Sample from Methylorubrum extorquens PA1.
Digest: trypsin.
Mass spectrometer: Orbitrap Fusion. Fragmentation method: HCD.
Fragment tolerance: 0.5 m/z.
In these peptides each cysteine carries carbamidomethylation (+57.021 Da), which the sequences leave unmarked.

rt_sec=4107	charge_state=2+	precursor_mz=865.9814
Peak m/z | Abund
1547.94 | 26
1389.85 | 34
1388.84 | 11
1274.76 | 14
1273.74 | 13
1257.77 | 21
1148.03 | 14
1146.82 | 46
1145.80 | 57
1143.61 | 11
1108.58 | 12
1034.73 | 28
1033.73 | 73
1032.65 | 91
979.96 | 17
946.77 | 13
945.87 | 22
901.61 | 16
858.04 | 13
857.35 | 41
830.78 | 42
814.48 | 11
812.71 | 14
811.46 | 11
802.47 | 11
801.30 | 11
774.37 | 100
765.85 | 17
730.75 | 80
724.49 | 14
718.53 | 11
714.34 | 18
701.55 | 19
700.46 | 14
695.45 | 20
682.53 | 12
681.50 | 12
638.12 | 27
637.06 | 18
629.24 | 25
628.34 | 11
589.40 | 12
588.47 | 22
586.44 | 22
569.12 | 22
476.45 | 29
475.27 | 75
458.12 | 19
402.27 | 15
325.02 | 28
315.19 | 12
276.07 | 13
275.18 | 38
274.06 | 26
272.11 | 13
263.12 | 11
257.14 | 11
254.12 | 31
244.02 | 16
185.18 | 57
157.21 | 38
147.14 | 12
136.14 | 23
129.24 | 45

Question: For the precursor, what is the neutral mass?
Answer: It is 1729.948 Da, since (m/z − 1.00728) × 2 gives that value.

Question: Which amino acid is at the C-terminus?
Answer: K, that is, lysine.

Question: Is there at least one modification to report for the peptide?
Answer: No reportable modification.

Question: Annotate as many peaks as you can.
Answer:
147.14,y1 +K
275.18,y2 +K
475.27,y4 +SL
588.47,y5 +I
701.55,y6 +L
1032.65,y9 +SDE
1145.80,y10 +L
1273.74,y11 +Q
1388.84,y12 +D
730.75,y13²⁺ +A
774.37,y14²⁺ +S
185.18,b2 +AL
272.11,b3 +S
458.12,b5 +AD
586.44,b6 +Q
901.61,b9 +LSD
1143.61,b11 +EL
129.24,y1-H2O
257.14,y2-H2O
254.12,b3-H2O
569.12,b6-NH3
681.50,b7-H2O
157.21,a2
244.02,a3
315.19,a4
830.78,y7 or y15²⁺
857.35,p-H2O²⁺
476.45,y4 13C
1033.73,y9 13C
1146.82,y10 13C

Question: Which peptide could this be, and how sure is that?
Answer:
1) ALSADQLSDELISLKK (99%)